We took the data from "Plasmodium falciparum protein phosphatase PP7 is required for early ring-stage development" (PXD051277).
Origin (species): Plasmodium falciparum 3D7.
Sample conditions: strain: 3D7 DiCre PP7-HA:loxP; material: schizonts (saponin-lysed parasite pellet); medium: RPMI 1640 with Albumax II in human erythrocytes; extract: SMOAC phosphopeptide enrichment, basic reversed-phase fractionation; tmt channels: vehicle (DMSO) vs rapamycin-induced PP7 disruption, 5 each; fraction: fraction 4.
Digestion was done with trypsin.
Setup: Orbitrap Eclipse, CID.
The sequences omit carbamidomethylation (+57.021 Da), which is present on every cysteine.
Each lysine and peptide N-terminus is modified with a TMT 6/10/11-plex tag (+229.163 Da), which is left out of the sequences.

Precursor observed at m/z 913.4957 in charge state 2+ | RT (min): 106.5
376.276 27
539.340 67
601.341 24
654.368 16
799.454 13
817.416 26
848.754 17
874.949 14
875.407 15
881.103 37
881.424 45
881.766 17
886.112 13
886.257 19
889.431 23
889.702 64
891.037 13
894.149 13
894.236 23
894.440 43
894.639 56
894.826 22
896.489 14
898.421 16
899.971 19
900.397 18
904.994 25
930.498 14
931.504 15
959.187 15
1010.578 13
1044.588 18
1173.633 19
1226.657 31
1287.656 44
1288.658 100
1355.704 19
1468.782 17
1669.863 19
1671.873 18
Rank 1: ELESEILEDYK (very high)
Calculated monoisotopic mass: 1824.9763 Da | Error: +0.3 ppm | Share of listed intensity explained: 24% | Cleavages seen: 6 of 10 | Protein match: Circumsporozoite protein (PF3D7_0220000, O96275) | Organism: Plasmodium falciparum | Neutral mass: 1824.977 Da
Ions assigned:
376.276  y1
539.340  y2
601.341  b3
654.368  y3
817.416  b5
896.489  y5
930.498  b6
931.504  b6 M+1
1287.656  b9